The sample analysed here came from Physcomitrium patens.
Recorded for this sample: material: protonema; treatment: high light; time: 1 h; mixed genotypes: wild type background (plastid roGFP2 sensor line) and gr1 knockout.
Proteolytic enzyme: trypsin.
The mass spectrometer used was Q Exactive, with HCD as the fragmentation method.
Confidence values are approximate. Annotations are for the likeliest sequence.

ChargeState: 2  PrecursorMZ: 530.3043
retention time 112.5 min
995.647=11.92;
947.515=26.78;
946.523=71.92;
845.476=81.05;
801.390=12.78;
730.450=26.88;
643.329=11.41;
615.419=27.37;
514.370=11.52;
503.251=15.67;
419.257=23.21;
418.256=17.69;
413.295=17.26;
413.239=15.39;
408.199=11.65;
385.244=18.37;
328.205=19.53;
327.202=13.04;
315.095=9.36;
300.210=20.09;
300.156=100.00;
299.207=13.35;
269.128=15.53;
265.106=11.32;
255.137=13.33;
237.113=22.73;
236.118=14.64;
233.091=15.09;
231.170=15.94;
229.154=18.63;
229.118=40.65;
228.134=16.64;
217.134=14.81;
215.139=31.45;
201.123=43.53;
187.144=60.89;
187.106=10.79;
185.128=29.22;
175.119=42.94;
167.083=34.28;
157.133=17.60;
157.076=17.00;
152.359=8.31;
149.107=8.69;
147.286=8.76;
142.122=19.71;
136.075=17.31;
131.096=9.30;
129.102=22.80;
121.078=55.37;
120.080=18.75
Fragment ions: y1 at 175.12 | a2 at 187.14 | b2 at 215.14 | y5-H2O++ at 299.21 | y4 at 514.37 | y5 at 615.42 | y6 at 730.45 | y7 at 845.48 | y8 at 946.52
Best match: ITDDTIILR (0.99)
Chemical formula: C46H82N12O16
Error: -2.9 ppm
Explained intensity: 30%
Measured neutral mass: 1058.594 Da
Order not fixed by the main ion series: none